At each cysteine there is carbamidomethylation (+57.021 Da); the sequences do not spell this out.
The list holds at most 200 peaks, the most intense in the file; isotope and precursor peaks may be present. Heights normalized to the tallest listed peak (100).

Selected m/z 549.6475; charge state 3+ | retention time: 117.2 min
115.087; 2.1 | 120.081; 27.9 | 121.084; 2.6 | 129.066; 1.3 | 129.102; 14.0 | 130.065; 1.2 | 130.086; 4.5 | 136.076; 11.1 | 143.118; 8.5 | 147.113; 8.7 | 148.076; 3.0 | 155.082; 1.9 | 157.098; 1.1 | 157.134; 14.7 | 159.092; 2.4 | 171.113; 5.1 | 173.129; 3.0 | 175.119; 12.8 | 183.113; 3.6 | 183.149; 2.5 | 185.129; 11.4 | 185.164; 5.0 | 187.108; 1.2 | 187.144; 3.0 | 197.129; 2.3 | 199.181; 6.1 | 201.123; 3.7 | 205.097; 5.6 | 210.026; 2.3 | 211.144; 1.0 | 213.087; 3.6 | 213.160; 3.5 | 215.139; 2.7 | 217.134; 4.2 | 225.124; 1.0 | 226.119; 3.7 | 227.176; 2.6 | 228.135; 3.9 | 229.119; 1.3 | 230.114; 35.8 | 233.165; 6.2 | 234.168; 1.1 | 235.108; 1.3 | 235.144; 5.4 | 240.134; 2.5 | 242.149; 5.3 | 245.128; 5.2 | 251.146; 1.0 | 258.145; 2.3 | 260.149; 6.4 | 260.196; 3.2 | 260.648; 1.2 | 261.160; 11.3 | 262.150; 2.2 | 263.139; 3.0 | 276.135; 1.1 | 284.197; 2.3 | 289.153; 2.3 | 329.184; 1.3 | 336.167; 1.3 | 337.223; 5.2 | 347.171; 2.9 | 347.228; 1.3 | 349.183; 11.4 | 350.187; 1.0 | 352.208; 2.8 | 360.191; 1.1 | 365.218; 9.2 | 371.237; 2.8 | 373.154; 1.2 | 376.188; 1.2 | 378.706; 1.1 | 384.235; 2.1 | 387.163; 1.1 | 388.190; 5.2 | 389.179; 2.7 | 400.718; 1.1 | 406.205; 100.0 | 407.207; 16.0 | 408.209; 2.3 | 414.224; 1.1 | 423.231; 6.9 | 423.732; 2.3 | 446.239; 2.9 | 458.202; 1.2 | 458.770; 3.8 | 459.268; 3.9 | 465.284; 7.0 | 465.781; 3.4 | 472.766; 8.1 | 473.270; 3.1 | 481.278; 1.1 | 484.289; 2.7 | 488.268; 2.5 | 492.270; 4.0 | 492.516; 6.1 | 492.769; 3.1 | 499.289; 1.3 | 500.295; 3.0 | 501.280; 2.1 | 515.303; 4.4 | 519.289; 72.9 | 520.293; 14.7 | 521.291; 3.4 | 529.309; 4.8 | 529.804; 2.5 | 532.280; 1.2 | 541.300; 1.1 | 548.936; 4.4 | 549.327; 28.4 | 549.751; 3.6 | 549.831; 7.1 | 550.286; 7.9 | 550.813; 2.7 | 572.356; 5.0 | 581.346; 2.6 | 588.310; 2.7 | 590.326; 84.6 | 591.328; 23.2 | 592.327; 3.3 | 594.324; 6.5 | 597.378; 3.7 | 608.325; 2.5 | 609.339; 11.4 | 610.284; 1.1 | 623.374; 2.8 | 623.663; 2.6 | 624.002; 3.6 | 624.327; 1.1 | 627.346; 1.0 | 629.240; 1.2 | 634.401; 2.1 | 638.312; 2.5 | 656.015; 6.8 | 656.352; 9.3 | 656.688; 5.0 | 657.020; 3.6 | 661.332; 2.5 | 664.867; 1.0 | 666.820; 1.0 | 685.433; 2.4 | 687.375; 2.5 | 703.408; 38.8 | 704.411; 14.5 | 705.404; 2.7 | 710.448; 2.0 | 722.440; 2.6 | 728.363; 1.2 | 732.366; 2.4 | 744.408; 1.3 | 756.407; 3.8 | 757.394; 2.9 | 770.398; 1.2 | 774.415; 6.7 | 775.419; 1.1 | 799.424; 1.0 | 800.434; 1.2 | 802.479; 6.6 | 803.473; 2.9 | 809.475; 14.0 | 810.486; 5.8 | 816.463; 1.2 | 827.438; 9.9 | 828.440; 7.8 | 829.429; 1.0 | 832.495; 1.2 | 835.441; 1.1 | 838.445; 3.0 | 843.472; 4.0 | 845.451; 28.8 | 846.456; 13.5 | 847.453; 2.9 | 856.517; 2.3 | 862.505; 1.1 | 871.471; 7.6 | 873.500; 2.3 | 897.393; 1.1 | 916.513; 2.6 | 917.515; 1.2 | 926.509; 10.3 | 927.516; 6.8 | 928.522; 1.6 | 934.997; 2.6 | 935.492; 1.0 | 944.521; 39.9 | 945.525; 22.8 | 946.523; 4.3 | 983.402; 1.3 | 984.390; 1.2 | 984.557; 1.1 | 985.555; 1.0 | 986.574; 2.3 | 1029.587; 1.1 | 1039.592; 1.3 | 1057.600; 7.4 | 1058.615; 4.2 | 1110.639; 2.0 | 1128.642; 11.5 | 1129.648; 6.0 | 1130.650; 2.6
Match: EKLQGFAAVLAIGSSR
Match probability: 98%
Elemental formula: C73H123N21O22
Source protein: E3 ubiquitin-protein ligase UBR4 (UBR4, Q5T4S7)
Position in protein: 1193-1208
Organism: Homo sapiens
Neutral mass: 1645.921 Da
Order not fixed by the main ion series: E1-K2, L3-Q4, G5-A7
What each peak is:
- 120.081: imm(F)
- 121.084: imm(F) M+1
- 143.118: int(AV-CO)
- 157.134: int(LA-CO)
- 171.113: int(AV)
- 175.119: y1
- 185.129: int(LA)
- 185.164: int(VL-CO)
- 205.097: int(GF)
- 213.160: int(VL)
- 240.134: b2-H2O
- 242.149: int(LQ)
- 245.128: y2-NH3
- 251.146: y5-H2O²⁺
- 258.145: b2
- 260.149: y5²⁺
- 260.648: y5²⁺ M+1
- 262.150: y2
- 276.135: int(GFA)
- 284.197: int(AVL)
- 329.184: int(AIGS)
- 347.171: int(GFAA)
- 349.183: y3
- 350.187: y3 M+1
- 352.208: y7²⁺
- 378.706: b7-H2O²⁺
- 388.190: y4-H2O
- 389.179: y4-NH3
- 406.205: y4
- 407.207: y4 M+1
- 408.209: y4 M+2
- 414.224: b8-H2O²⁺
- 423.231: b8²⁺
- 423.732: b8²⁺ M+1
- 446.239: int(LQGF)
- 472.766: b9²⁺
- 473.270: b9²⁺ M+1
- 481.278: b4-H2O
- 499.289: b4
- 501.280: y5-H2O
- 519.289: y5
- 520.293: y5 M+1
- 521.291: y5 M+2
- 529.309: b10²⁺
- 590.326: y6
- 591.328: y6 M+1
- 592.327: y6 M+2
- 703.408: y7
- 704.411: y7 M+1
- 756.407: b7-H2O
- 757.394: b7-NH3
- 774.415: b7
- 775.419: b7 M+1
- 802.479: y8
- 827.438: b8-H2O
- 828.440: b8-H2O M+1
- 845.451: b8
- 846.456: b8 M+1
- 847.453: b8 M+2
- 926.509: b9-H2O
- 927.516: b9-H2O M+1
- 928.522: b9-H2O M+2
- 944.521: b9
- 945.525: b9 M+1
- 946.523: b9 M+2
- 1039.592: b10-H2O
- 1057.600: b10
- 1110.639: b11-H2O
- 1128.642: b11
- 1129.648: b11 M+1
- 1130.650: b11 M+2

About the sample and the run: Source species: Homo sapiens. Conditions of this sample: material: glioblastoma cell line cells. Fragmentation | HCD.